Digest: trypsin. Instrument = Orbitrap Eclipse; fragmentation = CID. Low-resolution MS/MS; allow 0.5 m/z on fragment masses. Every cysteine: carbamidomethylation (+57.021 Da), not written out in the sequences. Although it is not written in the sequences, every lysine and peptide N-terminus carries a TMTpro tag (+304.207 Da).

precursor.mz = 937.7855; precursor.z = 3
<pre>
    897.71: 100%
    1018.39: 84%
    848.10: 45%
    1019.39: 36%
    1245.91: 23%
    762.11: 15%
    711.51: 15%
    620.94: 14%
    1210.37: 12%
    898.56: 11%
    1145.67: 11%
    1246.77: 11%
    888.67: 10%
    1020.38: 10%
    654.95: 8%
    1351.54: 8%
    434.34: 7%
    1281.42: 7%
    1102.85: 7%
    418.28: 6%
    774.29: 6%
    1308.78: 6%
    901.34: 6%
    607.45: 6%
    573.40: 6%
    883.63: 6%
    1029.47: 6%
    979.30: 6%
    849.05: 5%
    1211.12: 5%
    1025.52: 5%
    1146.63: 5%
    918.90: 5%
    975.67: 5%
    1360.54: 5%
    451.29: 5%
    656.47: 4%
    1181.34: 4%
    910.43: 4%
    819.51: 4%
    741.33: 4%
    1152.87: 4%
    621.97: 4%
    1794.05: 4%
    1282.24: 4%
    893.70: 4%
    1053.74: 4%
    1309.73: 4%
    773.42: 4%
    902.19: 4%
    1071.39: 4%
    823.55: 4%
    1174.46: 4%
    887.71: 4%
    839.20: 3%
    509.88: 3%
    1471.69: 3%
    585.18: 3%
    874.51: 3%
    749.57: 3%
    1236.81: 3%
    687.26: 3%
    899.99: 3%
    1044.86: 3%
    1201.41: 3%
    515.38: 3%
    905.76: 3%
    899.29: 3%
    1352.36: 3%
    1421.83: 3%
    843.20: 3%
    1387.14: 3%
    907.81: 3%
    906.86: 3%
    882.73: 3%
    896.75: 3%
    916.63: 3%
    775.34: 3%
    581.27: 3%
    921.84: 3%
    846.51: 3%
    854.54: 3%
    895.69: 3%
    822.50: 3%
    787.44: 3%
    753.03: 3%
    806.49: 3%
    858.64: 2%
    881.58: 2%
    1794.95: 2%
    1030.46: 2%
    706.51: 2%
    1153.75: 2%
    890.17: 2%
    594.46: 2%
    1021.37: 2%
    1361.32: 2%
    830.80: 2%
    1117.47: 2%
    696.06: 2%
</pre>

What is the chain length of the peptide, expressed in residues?
22 residues.

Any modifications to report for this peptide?
No.

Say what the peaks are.
687.26	y5
774.29	y6 +S
1018.39	y8 +PF
1117.47	y9 +V
1174.46	y10 +G
918.90	y16²⁺
418.28	b1 +I
846.51	b5
975.67	b6 +E
1145.67	b8 +GL
1308.78	b9 +Y
1421.83	b10 +L
711.51	b10²⁺
762.11	b11²⁺ +T
848.10	b13²⁺ +DG
1794.05	b14 +V
897.71	b14²⁺
888.67	b14-H2O²⁺
775.34	y6 iso1
1019.39	y8 iso1
1146.63	b8 iso1
1309.73	b9 iso1
1794.95	b14 iso1

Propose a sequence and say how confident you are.
1) IQSNVEGLYLTDGVPFSCCNPH - high, 99%

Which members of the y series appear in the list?
y5, y6, y8, y9, y10 and y16.

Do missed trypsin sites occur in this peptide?
No site was missed.